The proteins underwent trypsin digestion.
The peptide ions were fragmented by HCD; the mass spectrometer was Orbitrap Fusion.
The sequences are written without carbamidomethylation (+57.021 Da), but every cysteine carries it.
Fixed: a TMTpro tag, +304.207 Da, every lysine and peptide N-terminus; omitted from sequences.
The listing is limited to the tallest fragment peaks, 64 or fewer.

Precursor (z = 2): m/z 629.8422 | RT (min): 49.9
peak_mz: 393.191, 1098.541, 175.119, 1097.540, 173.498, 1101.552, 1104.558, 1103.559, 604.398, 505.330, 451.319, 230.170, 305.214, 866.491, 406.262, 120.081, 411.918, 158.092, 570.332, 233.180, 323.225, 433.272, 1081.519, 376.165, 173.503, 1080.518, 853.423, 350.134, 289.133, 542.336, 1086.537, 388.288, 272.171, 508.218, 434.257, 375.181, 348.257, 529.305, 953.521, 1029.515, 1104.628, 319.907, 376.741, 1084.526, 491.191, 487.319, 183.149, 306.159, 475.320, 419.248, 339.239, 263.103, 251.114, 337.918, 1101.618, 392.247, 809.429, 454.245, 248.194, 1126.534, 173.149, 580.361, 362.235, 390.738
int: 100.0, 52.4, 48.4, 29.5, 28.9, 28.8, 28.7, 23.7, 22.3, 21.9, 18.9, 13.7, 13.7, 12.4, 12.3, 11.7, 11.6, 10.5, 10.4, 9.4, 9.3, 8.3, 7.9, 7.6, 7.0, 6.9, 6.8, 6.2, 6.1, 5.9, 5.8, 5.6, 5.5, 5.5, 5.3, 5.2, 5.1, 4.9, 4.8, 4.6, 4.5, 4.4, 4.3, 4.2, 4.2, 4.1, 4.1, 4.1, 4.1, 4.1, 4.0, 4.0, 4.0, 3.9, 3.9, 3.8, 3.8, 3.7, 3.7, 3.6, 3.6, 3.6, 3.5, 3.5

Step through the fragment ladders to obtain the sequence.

The uncharged mass of the precursor at m/z 629.8422 (2+) is 1257.670 Da.

Stepping through the y ions from the C-terminus, beginning from water plus a proton (19.018):
y1 175.119: +156.101 = R
y2 306.159: +131.040 = M
y3 393.191: +87.032 = S
y4 508.218: +115.027 = D
y? 853.423: +345.205 = a gap, left open
MH+ exceeds the last y ion by 405.25, corresponding to T with the terminal +304.21

Series: b; read from: N-terminus; start: a proton (1.007):
b1 406.262: +405.255 = T with the terminal +304.21
b2 505.330: +99.068 = V
b3 604.398: +99.068 = V
b5 866.491: +262.093 = possibly D + F, or M + M (order not shown)
b6 953.521: +87.030 = S
Delta mass, final b ion to full peptide (MH+ minus water): 287.15 = possibly M + R, or T + W (order not shown)

b 604.398 plus y 508.218 differs from the neutral mass plus two protons by 147.07 = F

Calculated mass 1257.671 Da; matched peptide TVVFDSMR.

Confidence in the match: near certain
Labelled peaks:
175.119: y_1
306.159: y_2
393.191: y_3
508.218: y_4
853.423: y_7
406.262: b_1
505.330: b_2
604.398: b_3
866.491: b_5
953.521: b_6
158.092: y_1-NH3
289.133: y_2-NH3
375.181: y_3-H2O
376.165: y_3-NH3
491.191: y_4-NH3
487.319: b_2-H2O
350.134: int FDS
120.081: imm(F)
305.214: intact tag